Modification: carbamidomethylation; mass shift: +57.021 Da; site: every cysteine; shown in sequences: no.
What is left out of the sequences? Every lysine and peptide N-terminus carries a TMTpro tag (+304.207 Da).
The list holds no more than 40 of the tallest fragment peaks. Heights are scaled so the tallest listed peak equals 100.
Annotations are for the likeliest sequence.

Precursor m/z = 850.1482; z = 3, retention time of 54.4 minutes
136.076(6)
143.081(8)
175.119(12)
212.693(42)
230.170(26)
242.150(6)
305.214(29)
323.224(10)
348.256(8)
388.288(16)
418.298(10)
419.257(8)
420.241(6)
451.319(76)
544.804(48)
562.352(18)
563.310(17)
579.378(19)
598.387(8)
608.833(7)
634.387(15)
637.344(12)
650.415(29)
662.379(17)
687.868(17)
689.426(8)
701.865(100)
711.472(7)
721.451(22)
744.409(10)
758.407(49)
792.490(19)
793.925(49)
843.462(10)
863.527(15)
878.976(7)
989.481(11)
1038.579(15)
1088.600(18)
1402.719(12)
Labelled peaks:
| m/z | ion |
|---|---|
| 701.87 | b10^2 |
| 451.32 | y1 |
| 793.93 | b12^2 |
| 758.41 | b11^2 |
| 544.80 | b7^2 |
| 650.42 | y3 |
| 305.21 | tag ion |
| 721.45 | y4 |
| 792.49 | y5 |
| 579.38 | y2 |
| 1088.60 | b7 |
| 562.35 | y2-NH3 |
| 863.53 | y6 |
| 637.34 | b9^2 |
| 1402.72 | b10 |
| 418.30 | b1 |
| 843.46 | b13^2 |
| 689.43 | b3 |
| 143.08 | internal AA |
| 608.83 | b8^2 |
| 878.98 | b14^2 |
| 242.15 | internal AVA |
Rank 1: LRDGNLDQGELAVAAAAQK, 0.99
PTMs: only the fixed ones
Formula: C97[13C]14H188N28[15N]4O35
Cleavages seen: 14 of 18
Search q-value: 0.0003
Species: Rattus norvegicus
Precursor neutral mass: 2547.423 Da
Another precursor seems to contribute: NSGVPDDIFK [z=2] - b3 563.31, y2 598.39, b4 662.38, y3 711.47, b7 989.48, y6 1038.58

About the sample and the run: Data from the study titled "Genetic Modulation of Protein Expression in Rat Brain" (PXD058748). Organism(s): Rattus norvegicus. Experimental condition: material: whole brain. The protease here was trypsin. Fragment spectra were generated by HCD and measured on Orbitrap Fusion.